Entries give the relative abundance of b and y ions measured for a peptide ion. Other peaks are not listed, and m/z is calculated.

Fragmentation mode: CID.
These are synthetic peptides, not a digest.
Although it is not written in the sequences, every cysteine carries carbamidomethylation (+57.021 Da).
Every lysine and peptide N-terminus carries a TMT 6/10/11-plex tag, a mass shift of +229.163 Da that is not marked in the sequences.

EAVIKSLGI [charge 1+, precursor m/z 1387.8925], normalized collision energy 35
430.250 6 b2
529.318 17 b3
642.402 19 b4
746.497 28 y5
859.581 20 y6
958.650 8 y7
999.660 100 b5
1029.687 33 y8
1086.692 65 b6
1199.776 77 b7
1256.798 62 b8

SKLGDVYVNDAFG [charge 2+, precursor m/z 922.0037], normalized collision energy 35
529.834 8 b6++
611.366 16 b7++
660.900 15 b8++
674.460 2 b2
717.922 13 b9++
763.906 1 y12++
775.435 100 b10++
785.346 2 y7
787.544 3 b3
810.953 69 b11++
844.566 3 b4
884.415 30 y8
959.593 17 b5
1058.661 8 b6
1221.724 6 b7
1320.793 7 b8

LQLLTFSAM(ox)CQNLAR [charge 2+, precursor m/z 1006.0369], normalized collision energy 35
471.313 67 b2
584.397 67 b3
697.481 100 b4
798.529 67 b5
945.597 33 b6
1032.629 33 b7
1066.477 33 y9
1213.545 33 y10
1250.702 67 b9
1314.593 67 y11

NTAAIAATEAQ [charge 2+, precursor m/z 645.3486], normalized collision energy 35
218.114 29 y2
347.156 11 y3
448.204 40 y4
516.298 14 b3
519.241 31 y5
587.335 20 b4
590.278 60 y6
700.419 100 b5
703.362 14 y7
771.456 51 b6
774.399 14 y8
842.493 91 b7
845.436 3 y9
943.541 37 b8
1072.584 86 b9
1143.621 89 b10

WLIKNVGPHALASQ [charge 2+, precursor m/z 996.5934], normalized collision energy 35
416.250 6 b1
529.334 10 b2
626.326 4 y6
635.408 10 b7++
642.418 9 b3
683.934 2 b8++
723.378 6 y7
752.464 94 b9++
780.400 10 y8
787.982 97 b10++
844.524 100 b11++
880.043 54 b12++
923.559 14 b13++
999.676 6 b4
1113.719 21 b5
1212.787 29 b6
1269.808 21 b7
1350.769 9 y11
1463.853 4 y12
1503.920 3 b9
1576.937 4 y13

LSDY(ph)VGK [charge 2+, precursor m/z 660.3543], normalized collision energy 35
343.254 37 b1
376.276 33 y1
430.286 14 b2
433.297 30 y2
445.715 2 y5++
489.231 14 y6++
532.366 21 y3
545.313 100 b3
775.395 85 y4
788.343 12 b4
887.411 14 b5
890.422 23 y5
944.433 18 b6
977.454 65 y6